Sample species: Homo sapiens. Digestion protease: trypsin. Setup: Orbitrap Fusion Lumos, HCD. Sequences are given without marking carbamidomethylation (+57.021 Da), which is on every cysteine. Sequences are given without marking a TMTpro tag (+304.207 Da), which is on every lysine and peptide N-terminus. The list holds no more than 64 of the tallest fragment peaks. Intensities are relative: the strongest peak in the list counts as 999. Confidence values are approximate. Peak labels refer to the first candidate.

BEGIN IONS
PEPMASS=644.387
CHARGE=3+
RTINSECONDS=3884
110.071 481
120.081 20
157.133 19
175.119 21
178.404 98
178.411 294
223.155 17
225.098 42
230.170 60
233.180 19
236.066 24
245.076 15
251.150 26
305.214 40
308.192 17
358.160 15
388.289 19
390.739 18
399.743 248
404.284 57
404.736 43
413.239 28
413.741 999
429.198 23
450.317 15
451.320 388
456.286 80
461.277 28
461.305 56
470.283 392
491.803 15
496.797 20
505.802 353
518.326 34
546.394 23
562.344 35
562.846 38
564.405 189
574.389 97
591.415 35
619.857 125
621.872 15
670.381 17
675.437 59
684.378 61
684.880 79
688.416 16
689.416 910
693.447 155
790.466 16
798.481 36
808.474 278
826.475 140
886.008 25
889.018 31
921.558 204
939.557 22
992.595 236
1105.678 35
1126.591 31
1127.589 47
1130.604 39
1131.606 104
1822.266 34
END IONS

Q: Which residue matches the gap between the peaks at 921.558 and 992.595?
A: The peaks are 71.037 apart, matching alanine (A) with residue mass 71.037.

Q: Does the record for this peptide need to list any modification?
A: No, none.

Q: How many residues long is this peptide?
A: It contains 12 residues.

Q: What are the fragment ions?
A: 451.320 y1, 564.405 y2, 693.447 y3, 808.474 y4, 404.736 y4^2, 921.558 y5, 992.595 y6, 496.797 y6^2, 1105.678 y7, 621.872 y8^2, 404.284 b1, 461.305 b2, 574.389 b3, 689.416 b4, 826.475 b5, 413.741 b5^2, 939.557 b6, 470.283 b6^2, 505.802 b7^2, 562.344 b8^2, 619.857 b9^2, 684.378 b10^2, 675.437 y3-H2O, 790.466 y4-H2O, 670.381 y9-H2O^2, 546.394 a3, 798.481 a5, 223.155 int. HL-CO, 245.076 int. DE, 251.150 int. HL, 358.160 int. LDE, 413.239 int. LALD, 429.198 int. ALDE, 110.071 immonium H, 305.214 cleaved tag, 562.846 b8^2 iso1, 684.880 b10^2 iso1

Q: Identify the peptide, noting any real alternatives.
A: VGIDHLALDEIK (confidence 0.99)

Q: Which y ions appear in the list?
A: y1, y2, y3, y4, y5, y6, y7 and y8.

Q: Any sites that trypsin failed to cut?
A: None were missed.